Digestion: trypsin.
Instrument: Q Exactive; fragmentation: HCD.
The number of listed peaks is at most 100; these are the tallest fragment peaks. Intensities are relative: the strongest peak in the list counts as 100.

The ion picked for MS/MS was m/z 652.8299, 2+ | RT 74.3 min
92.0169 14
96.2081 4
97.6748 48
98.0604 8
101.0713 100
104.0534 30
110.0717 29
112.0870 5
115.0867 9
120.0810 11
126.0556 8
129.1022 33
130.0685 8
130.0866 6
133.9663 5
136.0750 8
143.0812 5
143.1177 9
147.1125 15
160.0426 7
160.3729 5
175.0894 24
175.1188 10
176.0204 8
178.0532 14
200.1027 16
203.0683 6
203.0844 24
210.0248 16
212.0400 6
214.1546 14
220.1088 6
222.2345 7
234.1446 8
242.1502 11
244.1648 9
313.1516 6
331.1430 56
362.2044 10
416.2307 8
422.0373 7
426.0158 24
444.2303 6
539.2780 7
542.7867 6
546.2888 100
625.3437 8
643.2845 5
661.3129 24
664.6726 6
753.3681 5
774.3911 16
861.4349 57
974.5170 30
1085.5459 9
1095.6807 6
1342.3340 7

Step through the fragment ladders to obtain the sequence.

The precursor ion (m/z 652.8299, charge 2+) has a neutral mass of 1303.645 Da.

y ladder from the C-terminus, baseline water + proton = 19.018:
y1 147.1125: +128.0947 = K
y2 234.1446: +87.0321 = S
y3 362.2044: +128.0598 = Q
y5 546.2888: +184.0844 = possibly P + S
y6 661.3129: +115.0241 = D
y7 774.3911: +113.0782 = L/I
y8 861.4349: +87.0438 = S
y9 974.5170: +113.0821 = L/I
Gap between the last y ion and the whole peptide (MH+): 330.14 = an unresolved gap

The b series is read from the N-terminus and starts from a proton (1.007):
b2 203.0844: +202.0771 = possibly A + M, or D + S, or T + T
b3 331.1430: +128.0586 = Q
b4 444.2303: +113.0873 = L/I

That gives (202.0771 Da)QLSLD(184.0844 Da)QSK; these steps do not settle the rest. L stands for leucine or isoleucine, which have the same mass.

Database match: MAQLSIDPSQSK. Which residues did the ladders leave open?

MA accounts for the 202.0771 gap (calc. 202.078).
PS accounts for the 184.0844 gap (calc. 184.085).
Calculated mass 1303.644 Da; observed 1303.645 Da.

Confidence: confident
Ions assigned:
mz,ion
101.07,Q immonium
104.05,M immonium
129.10,y1-H2O
130.09,y1-NH3
147.11,y1
175.09,a2
200.10,internal AQ
203.08,b2
214.15,internal QL-CO
234.14,y2
242.15,internal QL
313.15,internal PSQ
331.14,b3
362.20,y3
416.23,a4
444.23,b4
542.79,y10-H2O++
546.29,y5
661.31,y6
774.39,y7
861.43,y8
974.52,y9
1085.55,y10-NH3